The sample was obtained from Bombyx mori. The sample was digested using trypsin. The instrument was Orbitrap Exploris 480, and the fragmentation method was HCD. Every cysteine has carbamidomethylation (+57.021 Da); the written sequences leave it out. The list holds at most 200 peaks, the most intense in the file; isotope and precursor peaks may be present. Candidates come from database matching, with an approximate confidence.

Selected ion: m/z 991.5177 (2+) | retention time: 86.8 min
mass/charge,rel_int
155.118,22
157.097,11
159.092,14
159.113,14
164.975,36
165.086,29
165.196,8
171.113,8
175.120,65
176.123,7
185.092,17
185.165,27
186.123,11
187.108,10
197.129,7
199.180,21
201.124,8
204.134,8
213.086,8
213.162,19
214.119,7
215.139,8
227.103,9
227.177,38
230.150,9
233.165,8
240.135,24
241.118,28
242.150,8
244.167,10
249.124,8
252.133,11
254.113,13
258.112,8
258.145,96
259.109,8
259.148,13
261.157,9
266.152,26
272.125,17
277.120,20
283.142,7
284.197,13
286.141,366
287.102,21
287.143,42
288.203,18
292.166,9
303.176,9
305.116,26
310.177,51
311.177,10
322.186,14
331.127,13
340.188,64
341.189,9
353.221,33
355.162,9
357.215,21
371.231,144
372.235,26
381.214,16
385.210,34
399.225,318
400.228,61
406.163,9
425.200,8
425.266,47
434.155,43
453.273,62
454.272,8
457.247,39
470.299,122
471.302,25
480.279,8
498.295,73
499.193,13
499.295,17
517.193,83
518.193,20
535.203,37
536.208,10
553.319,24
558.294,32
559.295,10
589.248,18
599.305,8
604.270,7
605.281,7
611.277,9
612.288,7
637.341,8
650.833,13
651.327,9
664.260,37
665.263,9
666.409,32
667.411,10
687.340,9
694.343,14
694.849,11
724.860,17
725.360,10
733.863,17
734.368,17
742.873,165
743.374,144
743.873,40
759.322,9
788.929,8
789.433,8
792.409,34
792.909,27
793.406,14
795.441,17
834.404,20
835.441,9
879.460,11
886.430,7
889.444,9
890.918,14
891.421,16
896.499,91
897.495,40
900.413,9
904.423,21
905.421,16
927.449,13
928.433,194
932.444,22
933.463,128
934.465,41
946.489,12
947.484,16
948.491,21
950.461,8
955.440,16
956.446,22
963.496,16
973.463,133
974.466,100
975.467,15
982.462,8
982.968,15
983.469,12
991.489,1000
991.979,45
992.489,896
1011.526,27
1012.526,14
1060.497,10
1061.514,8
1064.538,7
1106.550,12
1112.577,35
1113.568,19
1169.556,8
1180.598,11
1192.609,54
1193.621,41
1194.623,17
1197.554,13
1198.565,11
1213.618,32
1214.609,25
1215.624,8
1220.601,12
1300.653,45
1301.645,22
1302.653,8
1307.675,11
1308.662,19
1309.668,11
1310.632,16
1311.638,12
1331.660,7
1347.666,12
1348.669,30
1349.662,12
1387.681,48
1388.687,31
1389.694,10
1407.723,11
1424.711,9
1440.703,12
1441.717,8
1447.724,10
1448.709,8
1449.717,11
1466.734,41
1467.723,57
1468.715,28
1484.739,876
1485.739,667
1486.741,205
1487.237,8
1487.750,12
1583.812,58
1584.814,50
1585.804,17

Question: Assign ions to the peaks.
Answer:
175.120	y1 +R
288.203	y2 +I
425.266	y3 +H
553.319	y4 +Q
666.409	y5 +L
795.441	y6 +E
896.499	y7 +T
1011.526	y8 +D
1112.577	y9 +T
1213.618	y10 +T
1300.653	y11 +S
650.833	y11²⁺
1387.681	y12 +S
694.343	y12²⁺
1484.739	y13 +P
742.873	y13²⁺
1583.812	y14 +V
792.409	y14²⁺
286.141	b3 +N[Deamidated]GL
399.225	b4 +L
498.295	b5 +V
879.460	y7-NH3
1466.734	y13-H2O
1467.723	y13-NH3
733.863	y13-H2O²⁺
381.214	b4-H2O
480.279	b5-H2O
1169.556	b12-H2O
258.145	a3
371.231	a4
470.299	a5
157.097	int. PS-CO
171.113	int. GL
185.092	int. PS
185.165	int. LV-CO
197.129	int. VP
199.180	int. LL-CO
213.162	int. LV
227.177	int. LL
242.150	int. LQ
254.113	int. PSS-H2O
272.125	int. PSS
284.197	int. GLL
589.248	int. PSSTTD
176.123	y1 iso1
259.148	a3 iso1
287.143	b3 iso1
372.235	a4 iso1
400.228	b4 iso1
471.302	a5 iso1
499.295	b5 iso1
667.411	y5 iso1
694.849	y12²⁺ iso1
734.368	y13-H2O²⁺ iso1
743.374	y13²⁺ iso1
743.873	y13²⁺ iso2
792.909	y14²⁺ iso1
793.406	y14²⁺ iso2
897.495	y7 iso1
1012.526	y8 iso1
1388.687	y12 iso1
1389.694	y12 iso2
1468.715	y13-NH3 iso1
1485.739	y13 iso1
1486.741	y13 iso2
1487.750	y13 iso3
1584.814	y14 iso1
1585.804	y14 iso2

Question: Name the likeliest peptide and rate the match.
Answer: N[Deamidated]GLLVPSSTTDTELQHIR
Match confidence: 98%
Competing matches: none found

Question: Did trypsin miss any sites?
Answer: The peptide contains none.

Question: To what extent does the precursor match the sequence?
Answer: The deviation from the calculated m/z of 991.5131 is +4.6 ppm.

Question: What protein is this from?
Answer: Eukaryotic translation initiation factor 6 (733105, Q1HQ59), residues 68 to 85.